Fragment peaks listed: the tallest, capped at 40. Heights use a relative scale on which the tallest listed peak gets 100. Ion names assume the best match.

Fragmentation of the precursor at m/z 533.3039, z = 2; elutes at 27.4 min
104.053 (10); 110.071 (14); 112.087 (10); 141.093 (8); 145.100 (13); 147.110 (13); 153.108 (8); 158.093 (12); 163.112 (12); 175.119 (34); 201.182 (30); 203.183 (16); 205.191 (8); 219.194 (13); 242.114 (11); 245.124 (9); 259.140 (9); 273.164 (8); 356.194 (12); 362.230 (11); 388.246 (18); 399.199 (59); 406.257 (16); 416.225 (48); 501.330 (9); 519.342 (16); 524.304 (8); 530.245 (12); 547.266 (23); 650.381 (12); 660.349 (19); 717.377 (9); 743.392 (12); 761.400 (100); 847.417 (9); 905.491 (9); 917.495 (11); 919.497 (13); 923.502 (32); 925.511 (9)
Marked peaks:
- 104.05: Imm-M
- 112.09: Imm-R-NH3
- 158.09: y1-NH3
- 175.12: y1
- 242.11: internal PGS
- 245.12: y2-NH3
- 399.20: y4-NH3
- 406.26: b1
- 416.23: y4
- 501.33: b2-H2O
- 519.34: b2
- 524.30: p-H2O^2
- 530.25: y5-NH3
- 547.27: y5
- 650.38: b3
- 660.35: y6
Sequence: [iTRAQ8plex]-TIMPGSR
Confidence: strong, 90%
PTMs: an iTRAQ 8-plex tag on the N-terminus
Molecular formula: C38[13C]7H80N13[15N]O13S
Backbone bonds with an ion: 4 of 6
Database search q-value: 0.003
Protein match: Four and a half LIM domains protein 5 (FHL5, A0A452E5C1)
Position in protein: 108-114
Protein's organism: Capra hircus
Observed mass: 1064.593 Da
Order taken from the database: P4-S6

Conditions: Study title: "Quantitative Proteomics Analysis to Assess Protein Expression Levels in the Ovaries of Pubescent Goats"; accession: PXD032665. Organism: Capra hircus. enzyme=trypsin. Recorded on Q Exactive HF.